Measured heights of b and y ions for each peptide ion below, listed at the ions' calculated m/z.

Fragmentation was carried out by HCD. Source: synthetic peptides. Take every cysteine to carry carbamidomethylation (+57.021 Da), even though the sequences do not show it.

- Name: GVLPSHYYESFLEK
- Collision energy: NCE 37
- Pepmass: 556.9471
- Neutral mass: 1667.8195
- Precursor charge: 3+
"MZ","Intensity","Annotation"
"147.113","64","y_1"
"157.097","100","b_2"
"270.181","13","b_3"
"276.155","49","y_2"
"389.239","41","y_3"
"458.227","4","y_7 2+"
"459.229","6","b_8 2+"
"536.308","18","y_4"
"539.758","2","y_8 2+"
"608.288","62","y_9 2+"
"623.340","34","y_5"
"651.804","26","y_10 2+"
"697.343","6","b_12 2+"
"700.330","48","y_11 2+"
"752.383","28","y_6"
"754.388","1","b_7"
"756.872","8","y_12 2+"
"915.446","64","y_7"
"917.452","5","b_8"
"1078.509","66","y_8"
"1215.568","10","y_9"
"1302.600","12","y_10"

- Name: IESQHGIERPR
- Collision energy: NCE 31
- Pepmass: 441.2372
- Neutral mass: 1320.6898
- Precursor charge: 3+
"MZ","Intensity","Annotation"
"175.119","3","y_1"
"214.640","1","y_3 2+"
"243.134","10","b_2"
"272.172","7","y_2"
"330.166","1","b_3"
"335.703","1","y_5 2+"
"364.214","8","y_6 2+"
"428.273","5","y_3"
"432.744","26","y_7 2+"
"496.773","5","y_8 2+"
"540.289","100","y_9 2+"
"557.315","2","y_4"
"604.810","88","y_10 2+"
"652.305","2","b_6"
"670.399","1","y_5"
"727.421","8","y_6"
"864.480","2","y_7"

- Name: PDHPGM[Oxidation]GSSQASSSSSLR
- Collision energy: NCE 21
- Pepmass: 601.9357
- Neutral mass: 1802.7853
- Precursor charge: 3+
"MZ","Intensity","Annotation"
"350.146","13","b_3"
"362.185","7","y_7 2+"
"375.235","8","y_3"
"461.733","11","y_9 2+"
"462.267","20","y_4"
"505.249","7","y_10 2+"
"505.703","61","b_10 2+"
"541.222","92","b_11 2+"
"549.299","37","y_5"
"584.738","52","b_12 2+"
"628.254","20","b_13 2+"
"636.331","62","y_6"
"723.363","100","y_7"
"727.831","38","y_15 2+"
"794.400","49","y_8"
"882.341","8","b_9"
"922.459","12","y_9"

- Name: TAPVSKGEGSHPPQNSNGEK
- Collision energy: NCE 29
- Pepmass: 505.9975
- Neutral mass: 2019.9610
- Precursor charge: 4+
"MZ","Intensity","Annotation"
"147.113","9","y_1"
"173.092","27","b_2"
"437.207","5","y_8 2+"
"447.220","2","y_4"
"485.733","52","y_9 2+"
"522.582","3","y_15 3+"
"551.592","19","y_16 3+"
"584.615","18","y_17 3+"
"616.966","100","y_18 3+"
"626.289","7","y_12 2+"
"640.645","7","y_19 3+"
"648.295","3","y_6"
"690.811","2","y_13 2+"
"719.321","19","y_14 2+"
"783.369","3","y_15 2+"
"787.882","2","b_16 2+"
"826.885","26","y_16 2+"
"873.406","6","y_8"
"873.414","6","b_18 2+"
"876.419","4","y_17 2+"
"970.459","14","y_9"

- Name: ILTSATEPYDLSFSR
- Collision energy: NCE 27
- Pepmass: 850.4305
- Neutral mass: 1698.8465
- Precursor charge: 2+
"MZ","Intensity","Annotation"
"175.119","6","y_1"
"227.175","29","b_2"
"328.223","7","b_3"
"492.743","4","y_8 2+"
"496.251","8","y_4"
"609.336","8","y_5"
"643.307","4","y_11 2+"
"737.346","6","y_13 2+"
"984.479","100","y_8"
"1113.521","21","y_9"
"1214.569","34","y_10"
"1285.606","13","y_11"
"1372.638","11","y_12"
"1473.686","14","y_13"

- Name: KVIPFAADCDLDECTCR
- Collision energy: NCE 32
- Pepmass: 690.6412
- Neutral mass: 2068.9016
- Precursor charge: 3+
"MZ","Intensity","Annotation"
"175.119","11","y_1"
"228.171","5","b_2"
"335.150","13","y_2"
"341.255","69","b_3"
"436.197","28","y_3"
"585.376","11","b_5"
"596.228","43","y_4"
"656.413","23","b_6"
"725.271","58","y_5"
"727.450","12","b_7"
"840.297","100","y_6"
"842.477","33","b_8"
"865.334","5","y_14 2+"
"953.382","21","y_7"
"1068.408","21","y_8"
"1117.535","31","b_10"
"1228.439","4","y_9"
"1230.619","3","b_11"

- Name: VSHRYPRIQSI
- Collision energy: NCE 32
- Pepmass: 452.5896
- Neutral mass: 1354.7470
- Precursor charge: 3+
"MZ","Intensity","Annotation"
"110.071","2","H immonium"
"132.102","13","y_1"
"187.108","3","b_2"
"219.134","9","y_2"
"240.638","1","b_4 2+"
"322.169","1","b_5 2+"
"347.193","2","y_3"
"448.746","11","b_7 2+"
"480.268","2","b_4"
"505.288","4","b_8 2+"
"516.801","5","y_8 2+"
"569.317","27","b_9 2+"
"585.331","32","y_9 2+"
"612.833","17","b_10 2+"
"628.847","100","y_10 2+"
"643.331","1","b_5"
"713.430","6","y_6"
"876.494","6","y_7"

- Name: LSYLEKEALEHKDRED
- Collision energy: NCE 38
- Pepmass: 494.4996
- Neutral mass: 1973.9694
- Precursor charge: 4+
"MZ","Intensity","Annotation"
"134.045","41","y_1"
"201.123","23","b_2"
"263.087","4","y_2"
"331.659","5","y_5 2+"
"364.187","18","b_3"
"400.188","76","y_6 2+"
"419.188","45","y_3"
"457.228","6","y_11 3+"
"464.710","13","y_7 2+"
"521.252","13","y_8 2+"
"534.215","67","y_4"
"537.937","22","y_13 3+"
"556.770","32","y_9 2+"
"592.292","35","y_14 3+"
"621.291","89","y_10 2+"
"621.302","89","y_15 3+"
"662.310","89","y_5"
"685.339","100","y_11 2+"
"749.860","91","y_12 2+"
"799.369","71","y_6"
"806.402","78","y_13 2+"
"887.934","5","y_14 2+"
"928.412","39","y_7"
"1041.496","24","y_8"
"1112.533","27","y_9"
"1241.576","19","y_10"
"1369.671","5","y_11"

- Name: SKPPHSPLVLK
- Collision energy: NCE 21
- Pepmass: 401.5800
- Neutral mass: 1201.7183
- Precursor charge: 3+
"MZ","Intensity","Annotation"
"147.113","6","y_1"
"157.097","1","b_3 2+"
"216.134","14","b_2"
"260.197","2","y_2"
"274.153","8","b_5 2+"
"285.205","4","y_5 2+"
"313.187","1","b_3"
"317.669","7","b_6 2+"
"328.721","2","y_6 2+"
"359.265","1","y_3"
"397.250","8","y_7 2+"
"445.777","6","y_8 2+"
"472.272","3","b_9 2+"
"494.303","100","y_9 2+"
"528.814","1","b_10 2+"
"547.299","1","b_5"
"558.350","1","y_10 2+"
"569.402","8","y_5"
"634.331","1","b_6"
"656.434","6","y_6"
"793.493","1","y_7"
"943.536","1","b_9"